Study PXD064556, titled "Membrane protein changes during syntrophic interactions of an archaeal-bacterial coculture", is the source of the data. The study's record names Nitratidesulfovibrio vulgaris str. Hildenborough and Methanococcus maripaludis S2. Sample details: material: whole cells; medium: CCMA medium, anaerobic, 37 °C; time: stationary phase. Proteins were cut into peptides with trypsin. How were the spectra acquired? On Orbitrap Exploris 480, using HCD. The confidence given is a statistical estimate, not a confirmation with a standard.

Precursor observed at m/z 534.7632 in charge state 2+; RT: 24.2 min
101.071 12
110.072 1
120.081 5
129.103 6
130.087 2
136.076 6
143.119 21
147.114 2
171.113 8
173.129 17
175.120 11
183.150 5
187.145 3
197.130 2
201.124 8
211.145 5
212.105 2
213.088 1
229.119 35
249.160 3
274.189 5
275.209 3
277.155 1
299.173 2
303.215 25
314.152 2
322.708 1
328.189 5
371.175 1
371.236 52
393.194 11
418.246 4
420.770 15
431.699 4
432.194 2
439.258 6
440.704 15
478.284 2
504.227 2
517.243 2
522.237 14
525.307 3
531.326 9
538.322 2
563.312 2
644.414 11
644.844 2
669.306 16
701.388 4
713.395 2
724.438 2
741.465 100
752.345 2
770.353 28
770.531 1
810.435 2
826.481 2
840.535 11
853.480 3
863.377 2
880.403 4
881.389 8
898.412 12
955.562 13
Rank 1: GLQTFESMR
Confidence in the match: very high, 99%
Close rivals: none
Modified residues: none | Elemental formula: C45H73N13O15S | Monoisotopic mass: 1067.5070 Da | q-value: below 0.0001 | From protein: Probable butyrate kinase (buk, Q72EF0) | Residues: 240-248 | Measured neutral mass: 1067.512 Da | Order not fixed by the main ion series: G1-L2, S7-M8
Fragment assignments: 770.353 -> y6+, 143.119 -> a2+, 669.306 -> y5+, 440.704 -> y7-H2O++, 522.237 -> y4+, 101.071 -> imm(Q), 898.412 -> y7+, 175.120 -> y1+, 393.194 -> y3+, 881.389 -> y7-NH3+, 171.113 -> b2+, 120.081 -> imm(F), 880.403 -> y7-H2O+, 504.227 -> y4-H2O+, 299.173 -> b3+, 752.345 -> y6-H2O+
Likely also present: IDVPLIDKR [z=2] - 229.119 -> b2+, 303.215 -> y2+, 328.189 -> b3+, 418.246 -> y3+, 531.326 -> y4+, 538.322 -> b5+, 644.414 -> y5+, 741.465 -> y6+, 840.535 -> y7+, 955.562 -> y8+